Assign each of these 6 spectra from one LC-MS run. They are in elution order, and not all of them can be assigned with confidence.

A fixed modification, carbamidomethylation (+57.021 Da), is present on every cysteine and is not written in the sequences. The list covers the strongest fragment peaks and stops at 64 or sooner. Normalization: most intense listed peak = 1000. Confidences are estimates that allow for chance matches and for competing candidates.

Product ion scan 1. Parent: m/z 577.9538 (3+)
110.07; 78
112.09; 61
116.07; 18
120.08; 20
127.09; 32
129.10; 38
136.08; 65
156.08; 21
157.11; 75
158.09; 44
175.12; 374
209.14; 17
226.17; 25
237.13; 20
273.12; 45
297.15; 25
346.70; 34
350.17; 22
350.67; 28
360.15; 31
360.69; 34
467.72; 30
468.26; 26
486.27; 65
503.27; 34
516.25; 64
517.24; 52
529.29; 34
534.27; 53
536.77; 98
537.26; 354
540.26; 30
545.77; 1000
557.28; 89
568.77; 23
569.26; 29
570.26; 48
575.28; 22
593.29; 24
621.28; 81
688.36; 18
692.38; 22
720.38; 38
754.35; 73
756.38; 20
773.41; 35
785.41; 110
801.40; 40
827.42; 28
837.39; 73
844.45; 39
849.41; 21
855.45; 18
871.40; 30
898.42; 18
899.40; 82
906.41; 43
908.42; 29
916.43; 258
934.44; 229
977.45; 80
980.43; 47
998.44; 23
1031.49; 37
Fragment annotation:
- y1, 175.12
- y7-CH4SO, 785.41
- imm(H), 110.07
- y1-H2O, 157.11
- imm(Y), 136.08
- b4, 486.27
- imm(R-NH3), 112.09
- y1-NH3, 158.09
- b6, 720.38
- b6++, 360.69
- b4-H2O, 468.26
- a6, 692.38
- y5-CH4SO, 575.28
- y7, 849.41
- y6-CH4SO, 688.36
Best hit: REISPHYPLM[Oxidation]ESTR (prob. 55%)
Observed mass: 1730.840 Da

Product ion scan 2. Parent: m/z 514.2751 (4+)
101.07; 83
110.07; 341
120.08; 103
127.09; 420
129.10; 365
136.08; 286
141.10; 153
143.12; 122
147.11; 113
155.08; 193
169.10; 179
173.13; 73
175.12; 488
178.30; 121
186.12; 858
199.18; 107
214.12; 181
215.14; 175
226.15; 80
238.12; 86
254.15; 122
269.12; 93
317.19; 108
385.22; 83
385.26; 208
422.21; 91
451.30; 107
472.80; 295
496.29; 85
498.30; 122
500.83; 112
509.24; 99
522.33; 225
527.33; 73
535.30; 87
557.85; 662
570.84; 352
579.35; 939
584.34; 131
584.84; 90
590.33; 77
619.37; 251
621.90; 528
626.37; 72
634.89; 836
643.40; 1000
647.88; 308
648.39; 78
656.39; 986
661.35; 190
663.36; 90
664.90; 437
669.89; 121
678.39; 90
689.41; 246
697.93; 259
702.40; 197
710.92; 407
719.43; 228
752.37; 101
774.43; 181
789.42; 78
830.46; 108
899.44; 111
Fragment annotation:
- y1, 175.12
- imm(H), 110.07
- y5, 619.37
- y3, 385.26
- y6-CH4SO, 702.40
- y17+++, 661.35
- a2, 143.12
- y7-CH4SO, 830.46
- b4, 422.21
- b6, 663.36
- b5, 535.30
- imm(Q), 101.07
Best hit: AVNHIQPSNVVQM[Oxidation]PHPLR as its M+1 isotope (prob. 85%)
Elemental formula: C89H145N29O25S | Theoretical neutral mass: 2052.0687 Da | Bonds covered: 7 of 17 | Source protein: ER membrane protein complex subunit 7 beta-sandwich domain-containing protein (O3P69_000149, A0AAW0UW04) | Location: 113-130 | Observed mass: 2053.071 Da (M+1 peak)

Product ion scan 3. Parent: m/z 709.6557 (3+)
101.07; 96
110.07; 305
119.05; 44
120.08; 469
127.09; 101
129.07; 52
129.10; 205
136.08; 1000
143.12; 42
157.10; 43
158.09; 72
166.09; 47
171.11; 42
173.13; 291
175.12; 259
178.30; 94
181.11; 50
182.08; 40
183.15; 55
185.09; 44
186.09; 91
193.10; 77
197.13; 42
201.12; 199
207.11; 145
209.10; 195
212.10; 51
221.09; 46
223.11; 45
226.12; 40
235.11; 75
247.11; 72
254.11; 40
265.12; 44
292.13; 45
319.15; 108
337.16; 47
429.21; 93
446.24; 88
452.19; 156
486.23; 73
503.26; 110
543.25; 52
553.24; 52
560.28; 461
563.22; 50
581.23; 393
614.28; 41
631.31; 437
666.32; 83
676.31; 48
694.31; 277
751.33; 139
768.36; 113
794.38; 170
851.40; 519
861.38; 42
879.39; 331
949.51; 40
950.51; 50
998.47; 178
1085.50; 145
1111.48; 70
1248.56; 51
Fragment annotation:
- imm(Y), 136.08
- y9, 851.40
- imm(F), 120.08
- y6, 560.28
- y7, 631.31
- b5, 581.23
- b8, 879.39
- imm(H), 110.07
- b6, 694.31
- y1, 175.12
- b2, 209.10
- y10, 998.47
- y8, 794.38
- b4, 452.19
- y11, 1085.50
- internal SF-CO, 207.11
- b7, 751.33
- y5, 503.26
- b3-H2O, 319.15
- imm(Q), 101.07
- y4-NH3, 429.21
- internal GQ, 186.09
- y4, 446.24
- a6, 666.32
- internal GY-CO, 193.10
- internal SF, 235.11
- y5-NH3, 486.23
- y1-NH3, 158.09
- b10-H2O, 1111.48
- a5, 553.24
- y11++, 543.25
- internal AG, 129.07
- y12, 1248.56
- internal GGP, 212.10
- a2, 181.11
- b5-H2O, 563.22
- b6-H2O, 676.31
- b3, 337.16
- internal GY, 221.09
- internal QY, 292.13
- internal PS, 185.09
- internal PS-CO, 157.10
- internal LG-CO, 143.12
- internal LG, 171.11
- b8-H2O, 861.38
- y7-NH3, 614.28
Best hit: HAQDELGQYSFGYAGGPSSR (prob. 99%)
Elemental formula: C92H131N27O32 | Theoretical neutral mass: 2125.9453 Da | Mass error: -0.0 ppm | Bonds covered: 16 of 19 | Observed mass: 2125.945 Da | Peptide ends: one end was not made by the enzyme

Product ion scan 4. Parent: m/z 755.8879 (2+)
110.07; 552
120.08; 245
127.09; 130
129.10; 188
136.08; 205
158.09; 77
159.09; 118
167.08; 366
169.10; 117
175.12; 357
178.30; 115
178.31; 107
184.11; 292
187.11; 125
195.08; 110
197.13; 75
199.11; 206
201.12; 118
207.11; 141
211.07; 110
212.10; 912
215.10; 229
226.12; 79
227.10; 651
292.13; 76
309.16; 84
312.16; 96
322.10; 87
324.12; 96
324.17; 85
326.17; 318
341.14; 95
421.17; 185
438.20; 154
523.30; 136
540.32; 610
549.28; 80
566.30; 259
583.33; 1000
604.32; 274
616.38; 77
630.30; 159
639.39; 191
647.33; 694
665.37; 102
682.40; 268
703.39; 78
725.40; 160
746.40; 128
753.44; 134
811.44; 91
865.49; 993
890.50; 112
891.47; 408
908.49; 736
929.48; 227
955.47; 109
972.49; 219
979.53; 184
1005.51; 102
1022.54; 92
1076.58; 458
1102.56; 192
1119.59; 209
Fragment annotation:
- y5-CH4SO, 583.33
- y8-CH4SO, 908.49
- y5, 647.33
- y1, 175.12
- y6-CH4SO, 682.40
- b2, 215.10
- y8, 972.49
- y10-CH4SO, 1119.59
- y5-NH3, 630.30
- y6, 746.40
- a2, 187.11
- y8-NH3, 955.47
- y9-CH4SO, 1022.54
- y7-CH4SO, 811.44
- y1-NH3, 158.09
Best hit: VDIPNPEVPGK[Carbamyl]M[Oxidation]R (prob. 40%)
Observed mass: 1509.761 Da

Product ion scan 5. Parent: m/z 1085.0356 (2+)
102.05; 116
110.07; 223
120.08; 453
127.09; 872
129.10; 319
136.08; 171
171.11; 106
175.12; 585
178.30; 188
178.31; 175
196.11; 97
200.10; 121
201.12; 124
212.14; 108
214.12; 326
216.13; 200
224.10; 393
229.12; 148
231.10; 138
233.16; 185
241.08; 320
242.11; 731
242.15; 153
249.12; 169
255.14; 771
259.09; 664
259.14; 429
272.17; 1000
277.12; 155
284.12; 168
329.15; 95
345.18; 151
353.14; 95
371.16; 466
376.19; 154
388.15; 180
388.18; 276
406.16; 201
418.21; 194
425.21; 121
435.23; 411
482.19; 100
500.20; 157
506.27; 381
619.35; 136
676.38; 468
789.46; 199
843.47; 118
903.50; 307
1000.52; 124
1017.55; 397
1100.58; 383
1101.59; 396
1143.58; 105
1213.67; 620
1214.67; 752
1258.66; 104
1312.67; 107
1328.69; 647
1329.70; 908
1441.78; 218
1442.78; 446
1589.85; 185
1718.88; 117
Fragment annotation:
- y2, 272.17
- y12-CH4SO iso1, 1329.70
- y2-NH3, 255.14
- y11-CH4SO iso1, 1214.67
- b2-NH3, 242.11
- y12-CH4SO, 1328.69
- y11-CH4SO, 1213.67
- y1, 175.12
- y6, 676.38
- b3-NH3, 371.16
- imm(F), 120.08
- b2, 259.14
- y3, 435.23
- y9, 1017.55
- y10-CH4SO iso1, 1101.59
- y10-CH4SO, 1100.58
- y4, 506.27
- y8, 903.50
- b3, 388.18
- y13-CH4SO, 1441.78
- internal EEF, 406.16
- y7, 789.46
- y3-NH3, 418.21
- internal EEF-H2O, 388.15
- imm(Y), 136.08
- b4-NH3, 500.20
- internal FID, 376.19
- internal GLA, 242.15
- y5, 619.35
- y9-NH3, 1000.52
- imm(E), 102.05
Best hit: SK[Carbamyl]EEFIDLM[Oxidation]NNLGLAYPR (prob. 85%)
Elemental formula: C95H149N25O31S | Theoretical neutral mass: 2168.0572 Da | Mass error: -0.3 ppm | Bonds covered: 11 of 17 | Source protein: Persulfide dioxygenase ETHE1, mitochondrial (O3P69_005751, A0AAW0UA82) | Location: 265-282 | Observed mass: 2168.057 Da

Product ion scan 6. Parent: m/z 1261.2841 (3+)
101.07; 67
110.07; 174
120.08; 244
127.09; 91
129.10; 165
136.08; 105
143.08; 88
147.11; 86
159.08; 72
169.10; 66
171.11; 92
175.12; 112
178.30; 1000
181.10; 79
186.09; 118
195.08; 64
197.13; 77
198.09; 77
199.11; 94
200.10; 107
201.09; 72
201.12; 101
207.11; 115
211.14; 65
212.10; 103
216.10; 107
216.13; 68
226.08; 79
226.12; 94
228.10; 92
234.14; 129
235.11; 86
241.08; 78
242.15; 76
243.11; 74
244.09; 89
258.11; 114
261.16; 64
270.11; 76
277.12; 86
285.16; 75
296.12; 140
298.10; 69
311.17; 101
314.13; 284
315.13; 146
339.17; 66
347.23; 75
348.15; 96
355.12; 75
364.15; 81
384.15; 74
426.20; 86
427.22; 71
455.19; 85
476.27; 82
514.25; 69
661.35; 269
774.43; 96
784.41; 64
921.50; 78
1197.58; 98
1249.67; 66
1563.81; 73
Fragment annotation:
- y6, 661.35
- imm(F), 120.08
- y1-H2O, 129.10
- y2, 234.14
- y7, 774.43
- b3-H2O, 228.10
- y1, 147.11
- y4, 476.27
- y8, 921.50
- y3, 347.23
- b2, 159.08
- y2-H2O, 216.13
- imm(Q), 101.07
- y11, 1249.67
Best hit: GTSFEAASVEGGSAAQENVAAGNLPTDLSQFLGQELSK as its M+1 isotope (prob. 55%)
Observed mass: 3780.830 Da (M+1 peak)

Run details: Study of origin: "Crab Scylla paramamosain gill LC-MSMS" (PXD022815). The sample material stems from Scylla paramamosain. The proteins had been digested by trypsin. Instrument: Orbitrap Fusion Lumos (fragmentation by HCD).